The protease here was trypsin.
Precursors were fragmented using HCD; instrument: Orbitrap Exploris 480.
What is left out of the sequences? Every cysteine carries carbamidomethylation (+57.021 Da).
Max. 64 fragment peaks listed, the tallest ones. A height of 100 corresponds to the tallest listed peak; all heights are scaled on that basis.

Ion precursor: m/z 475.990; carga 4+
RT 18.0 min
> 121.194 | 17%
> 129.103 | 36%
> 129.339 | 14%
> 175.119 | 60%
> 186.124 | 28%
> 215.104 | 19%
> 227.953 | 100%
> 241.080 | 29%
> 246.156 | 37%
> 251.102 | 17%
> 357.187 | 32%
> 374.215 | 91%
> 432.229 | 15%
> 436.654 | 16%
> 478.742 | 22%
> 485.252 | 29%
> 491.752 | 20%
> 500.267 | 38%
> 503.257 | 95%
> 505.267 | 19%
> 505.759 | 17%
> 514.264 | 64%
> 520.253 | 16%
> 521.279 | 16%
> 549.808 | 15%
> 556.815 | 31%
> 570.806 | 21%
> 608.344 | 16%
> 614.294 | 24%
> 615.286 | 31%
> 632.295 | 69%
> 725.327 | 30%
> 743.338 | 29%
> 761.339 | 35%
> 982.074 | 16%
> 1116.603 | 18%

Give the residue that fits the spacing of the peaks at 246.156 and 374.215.
The gap comes to 128.059. The residue that fits is glutamine (Q), residue mass 128.059.

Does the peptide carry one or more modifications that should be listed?
No, none to report.

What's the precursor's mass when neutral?
Taking the proton mass 1.00728 off the m/z and then multiplying by 4 gives 1899.931 Da.

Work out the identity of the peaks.
175.12 y1 | 215.10 b2 | 246.16 y2 | 357.19 y3-NH3 | 374.22 y3 | 478.74 b8²⁺ | 485.25 y4-H2O | 503.26 y4 | 514.26 b9²⁺ | 570.81 b10²⁺ | 614.29 y5-H2O | 632.30 y5 | 743.34 y6-H2O | 761.34 y6

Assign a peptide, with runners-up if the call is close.
VDEREKQAALEEEQAR
Reliability: 99%

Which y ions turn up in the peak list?
y1, y2, y3, y4, y5 and y6.

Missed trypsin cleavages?
n = 2; after R4 and K6.

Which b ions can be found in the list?
b2, b8, b9 and b10.